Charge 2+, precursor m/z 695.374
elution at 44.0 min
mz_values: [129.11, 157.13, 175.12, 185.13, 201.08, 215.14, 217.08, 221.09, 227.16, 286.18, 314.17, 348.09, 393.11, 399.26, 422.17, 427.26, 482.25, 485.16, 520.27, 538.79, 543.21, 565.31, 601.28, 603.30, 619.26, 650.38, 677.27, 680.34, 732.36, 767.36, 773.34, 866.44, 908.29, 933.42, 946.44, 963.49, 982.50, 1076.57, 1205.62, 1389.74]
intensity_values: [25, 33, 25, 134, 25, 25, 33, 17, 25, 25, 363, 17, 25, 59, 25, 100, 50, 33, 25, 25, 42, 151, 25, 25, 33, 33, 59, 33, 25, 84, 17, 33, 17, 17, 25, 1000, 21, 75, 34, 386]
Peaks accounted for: 175.12 [y(1)], 565.31 [y(5)], 680.34 [y(6)], 767.36 [y(7)], 866.44 [y(8)], 963.49 [y(9)], 482.25 [y(9)(2+)], 1076.57 [y(10)], 538.79 [y(10)(2+)], 1205.62 [y(11)], 603.30 [y(11)(2+)], 185.13 [b(2)], 314.17 [b(3)], 427.26 [b(4)], 157.13 [a(2)], 286.18 [a(3)], 1389.74 [p]
Sequence: IAQ[Deamidated]IPVSDGYLGR
Estimated confidence: almost certain
Calculated monoisotopic mass: 1388.7300 Da
Measured neutral mass: 1388.733 Da

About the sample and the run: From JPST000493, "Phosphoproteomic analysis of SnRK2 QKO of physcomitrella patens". Conditions of this sample: organism: Physcomitrella patens. For digestion, trypsin was used. Spectra were acquired on TripleTOF 5600.